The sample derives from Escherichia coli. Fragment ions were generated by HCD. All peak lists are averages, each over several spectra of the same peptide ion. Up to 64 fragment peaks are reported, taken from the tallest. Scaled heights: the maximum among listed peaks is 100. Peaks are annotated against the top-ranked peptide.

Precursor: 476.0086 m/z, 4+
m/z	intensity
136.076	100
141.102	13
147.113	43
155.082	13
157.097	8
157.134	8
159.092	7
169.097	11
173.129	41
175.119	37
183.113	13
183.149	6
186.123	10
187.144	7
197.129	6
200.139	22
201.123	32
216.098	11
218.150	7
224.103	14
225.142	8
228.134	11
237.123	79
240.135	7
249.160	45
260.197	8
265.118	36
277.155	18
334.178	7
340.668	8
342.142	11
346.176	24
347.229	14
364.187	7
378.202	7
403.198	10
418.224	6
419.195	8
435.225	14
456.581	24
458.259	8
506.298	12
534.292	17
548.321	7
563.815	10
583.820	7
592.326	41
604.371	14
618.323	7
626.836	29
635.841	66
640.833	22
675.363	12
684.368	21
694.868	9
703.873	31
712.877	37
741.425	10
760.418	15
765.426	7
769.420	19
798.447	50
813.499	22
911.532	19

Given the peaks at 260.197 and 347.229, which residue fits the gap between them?
Subtraction gives 87.032, which matches the residue mass of serine (S) (87.032).

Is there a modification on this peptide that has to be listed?
No modifications to list.

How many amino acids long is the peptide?
It has 18 residues.

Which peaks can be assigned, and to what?
147.11 y1 | 260.20 y2 | 347.23 y3 | 604.37 y5 | 741.43 y6 | 798.45 y7 | 911.53 y8 | 563.82 y10^2 | 592.33 y11^2 | 635.84 y12^2 | 684.37 y13^2 | 456.58 y13^3 | 712.88 y14^2 | 769.42 y15^2 | 201.12 b2 | 364.19 b3 | 534.29 b5 | 458.26 y4-18 | 626.84 y12-18^2 | 675.36 y13-18^2 | 703.87 y14-18^2 | 760.42 y15-18^2 | 183.11 b2-18 | 346.18 b3-18 | 173.13 a2 | 506.30 a5 | 155.08 int GP | 216.10 int SQ | 237.12 int TY-28 | 249.16 int YL-28 | 265.12 int TY | 277.16 int YL | 334.18 int YLG | 378.20 int TYL | 435.23 int TYLG | 136.08 imm. Y

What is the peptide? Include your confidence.
VTYLGPSGSQIGHKESIK
Est. probability: 99%
Other candidates: nothing close

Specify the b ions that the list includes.
b2, b3 and b5.

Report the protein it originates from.
Ornithine carbamoyltransferase subunit I (argI, P04391), residues 74 to 91; number of other genes with the same peptide: 1.

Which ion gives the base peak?
m/z 136.076 is assigned as imm. Y, that is, the immonium ion of tyrosine.